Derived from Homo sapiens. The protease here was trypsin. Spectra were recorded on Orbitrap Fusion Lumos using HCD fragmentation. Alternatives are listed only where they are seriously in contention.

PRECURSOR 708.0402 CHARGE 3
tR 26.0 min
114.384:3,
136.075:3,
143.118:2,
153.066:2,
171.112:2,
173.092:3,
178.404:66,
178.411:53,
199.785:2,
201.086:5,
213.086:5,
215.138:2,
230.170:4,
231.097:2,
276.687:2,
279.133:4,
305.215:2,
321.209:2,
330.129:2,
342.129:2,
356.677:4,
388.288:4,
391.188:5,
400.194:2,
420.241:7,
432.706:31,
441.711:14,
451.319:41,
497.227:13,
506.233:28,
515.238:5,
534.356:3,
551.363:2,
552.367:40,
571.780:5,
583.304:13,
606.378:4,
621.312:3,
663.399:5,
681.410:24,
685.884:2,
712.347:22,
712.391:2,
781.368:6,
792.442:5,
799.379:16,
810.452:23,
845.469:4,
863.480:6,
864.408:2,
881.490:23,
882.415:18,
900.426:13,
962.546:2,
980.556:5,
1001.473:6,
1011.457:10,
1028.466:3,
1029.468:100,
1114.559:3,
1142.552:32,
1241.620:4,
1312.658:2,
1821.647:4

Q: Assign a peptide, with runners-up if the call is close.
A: [TMTpro]-DYESTEIVAEETK[TMTpro]
Confidence in the match: 99%
Other candidates: none

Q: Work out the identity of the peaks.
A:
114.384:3 unknown,
136.075:3 imm Y,
143.118:2 int VA-CO,
153.066:2 unknown,
171.112:2 int VA,
173.092:3 int AE-CO,
178.404:66 unknown,
178.411:53 unknown,
199.785:2 unknown,
201.086:5 int AE,
213.086:5 int TE-H2O,
215.138:2 unknown,
230.170:4 unknown,
231.097:2 int TE,
276.687:2 y2++,
279.133:4 unknown,
305.215:2 intact tag,
321.209:2 unknown,
330.129:2 int AEE,
342.129:2 unknown,
356.677:4 unknown,
388.288:4 unknown,
391.188:5 unknown,
400.194:2 unknown,
420.241:7 b1+,
432.706:31 unknown,
441.711:14 unknown,
451.319:41 y1+,
497.227:13 unknown,
506.233:28 unknown,
515.238:5 unknown,
534.356:3 y2-H2O+,
551.363:2 unknown,
552.367:40 y2+,
571.780:5 unknown,
583.304:13 b2+,
606.378:4 unknown,
621.312:3 unknown,
663.399:5 y3-H2O+,
681.410:24 y3+,
685.884:2 unknown,
712.347:22 b3+,
712.391:2 unknown,
781.368:6 b4-H2O+,
792.442:5 y4-H2O+,
799.379:16 b4+,
810.452:23 y4+,
845.469:4 unknown,
863.480:6 y5-H2O+,
864.408:2 unknown,
881.490:23 y5+,
882.415:18 b5-H2O+,
900.426:13 b5+,
962.546:2 y6-H2O+,
980.556:5 y6+,
1001.473:6 a6+,
1011.457:10 b6-H2O+,
1028.466:3 unknown,
1029.468:100 b6+,
1114.559:3 a7+,
1142.552:32 b7+,
1241.620:4 b8+,
1312.658:2 b9+,
1821.647:4 unknown

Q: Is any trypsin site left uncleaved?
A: Zero.

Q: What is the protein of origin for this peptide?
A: A-kinase anchor protein 5 (AKAP5, P24588), residues 293 to 305.